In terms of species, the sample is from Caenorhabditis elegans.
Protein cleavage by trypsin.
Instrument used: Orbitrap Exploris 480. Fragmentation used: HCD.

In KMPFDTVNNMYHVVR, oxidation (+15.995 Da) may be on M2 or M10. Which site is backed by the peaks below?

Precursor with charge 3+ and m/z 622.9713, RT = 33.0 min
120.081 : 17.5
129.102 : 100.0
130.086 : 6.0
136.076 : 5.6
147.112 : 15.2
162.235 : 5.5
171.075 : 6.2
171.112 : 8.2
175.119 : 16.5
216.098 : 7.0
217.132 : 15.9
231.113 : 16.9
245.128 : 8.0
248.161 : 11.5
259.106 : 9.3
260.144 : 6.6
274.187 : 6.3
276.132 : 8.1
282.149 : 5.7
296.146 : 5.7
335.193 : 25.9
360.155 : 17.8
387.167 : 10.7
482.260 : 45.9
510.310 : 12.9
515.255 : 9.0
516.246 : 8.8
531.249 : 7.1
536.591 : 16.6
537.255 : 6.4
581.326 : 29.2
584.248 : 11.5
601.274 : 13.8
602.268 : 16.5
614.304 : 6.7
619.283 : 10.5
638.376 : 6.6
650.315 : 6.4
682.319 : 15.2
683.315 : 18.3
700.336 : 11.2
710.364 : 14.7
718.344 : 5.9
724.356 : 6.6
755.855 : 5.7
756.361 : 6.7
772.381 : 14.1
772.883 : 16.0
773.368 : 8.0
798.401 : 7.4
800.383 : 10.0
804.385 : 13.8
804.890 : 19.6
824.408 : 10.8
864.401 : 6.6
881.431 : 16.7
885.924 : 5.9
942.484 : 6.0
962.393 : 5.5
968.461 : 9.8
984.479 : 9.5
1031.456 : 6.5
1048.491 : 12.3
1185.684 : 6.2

When tested against y11²⁺ at 682.319, y13²⁺ at 804.385 and y8 at 1048.491, the placement at M10 holds and the placement at M2 does not. It sits on M10: KMPFDTVNNM(ox)YHVVR.

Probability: 0.99
Ion assignments:
120.081: F immonium
136.076: Y immonium
175.119: y1
260.144: b2
274.187: y2
360.155: int. PFD
510.310: y4
516.246: y8-NH3²⁺
536.591: y13³⁺
601.274: b5-H2O
602.268: b5-NH3
619.283: b5
682.319: y11²⁺
755.855: y12²⁺
756.361: y12²⁺ 13C
772.381: y13-CH4SO²⁺
772.883: y13-CH4SO²⁺ 13C
804.385: y13²⁺
804.890: y13²⁺ 13C
1031.456: y8-NH3
1048.491: y8